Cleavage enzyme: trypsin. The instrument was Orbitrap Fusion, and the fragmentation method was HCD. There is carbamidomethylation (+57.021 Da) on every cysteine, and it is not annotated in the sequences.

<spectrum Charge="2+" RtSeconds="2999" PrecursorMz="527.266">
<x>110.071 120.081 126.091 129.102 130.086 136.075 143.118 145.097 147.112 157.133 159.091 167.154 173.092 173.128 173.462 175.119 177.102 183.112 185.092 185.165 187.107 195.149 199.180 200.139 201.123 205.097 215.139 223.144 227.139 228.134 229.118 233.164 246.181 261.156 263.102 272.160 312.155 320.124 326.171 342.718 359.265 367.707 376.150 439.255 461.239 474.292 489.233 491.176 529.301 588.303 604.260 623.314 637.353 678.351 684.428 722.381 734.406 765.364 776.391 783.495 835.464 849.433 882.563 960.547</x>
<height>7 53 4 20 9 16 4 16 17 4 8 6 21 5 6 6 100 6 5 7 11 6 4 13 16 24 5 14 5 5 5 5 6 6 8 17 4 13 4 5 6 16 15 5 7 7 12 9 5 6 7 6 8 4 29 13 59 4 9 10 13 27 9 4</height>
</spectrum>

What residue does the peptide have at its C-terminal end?
Lysine (K).

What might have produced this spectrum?
- GFDPYDIVK (confidence 0.99)

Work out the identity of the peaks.
a2	177.102
y6	734.406
imm(F)	120.081
y7	849.433
b2	205.097
y1-H2O	129.102
y1	147.112
int(DI-CO)	201.123
y6^2+	367.707
imm(Y)	136.075
int(DPY)	376.150
b3	320.124
int(PYDI)	489.233
y1-NH3	130.086
int(DPYD)	491.176
int(FD)	263.102
y5	637.353
y4	474.292
y2	246.181
y3	359.265
int(PYDIV)	588.303
int(DI)	229.118

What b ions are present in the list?
b2 and b3.

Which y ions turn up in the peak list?
y1, y2, y3, y4, y5, y6 and y7.

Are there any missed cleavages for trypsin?
Zero.